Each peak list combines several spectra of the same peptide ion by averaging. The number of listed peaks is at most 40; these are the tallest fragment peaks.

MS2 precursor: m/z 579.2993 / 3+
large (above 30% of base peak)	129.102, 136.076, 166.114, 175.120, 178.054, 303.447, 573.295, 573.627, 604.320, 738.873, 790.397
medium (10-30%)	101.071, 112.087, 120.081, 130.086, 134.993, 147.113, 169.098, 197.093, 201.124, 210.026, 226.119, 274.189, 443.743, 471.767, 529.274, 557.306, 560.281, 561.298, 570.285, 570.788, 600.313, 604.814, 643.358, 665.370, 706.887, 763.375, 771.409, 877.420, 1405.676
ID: RIGSDAYNQALSERR
Probability: 99%
Molecular formula: C71H118N26O25; Order not shown by the fragments: I2-D5, Q9-E13
Interpreted peaks: 175.120 y1, 166.114 y2^2+, 604.320 y10^2+, 790.397 y14^2+, 529.274 b5, 600.313 b6, 763.375 b7, 877.420 b8, 1405.676 b13, 643.358 y5-17, 560.281 y9-17^2+, 573.295 p-18^3+, 573.627 p-17^3+, 201.124 LS internal, 101.071 Q immonium, 112.087 R-17 immonium, 136.076 Y immonium, 604.814 y10^2+ M+1

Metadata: Taxon: Escherichia coli. Acquired with HCD fragmentation.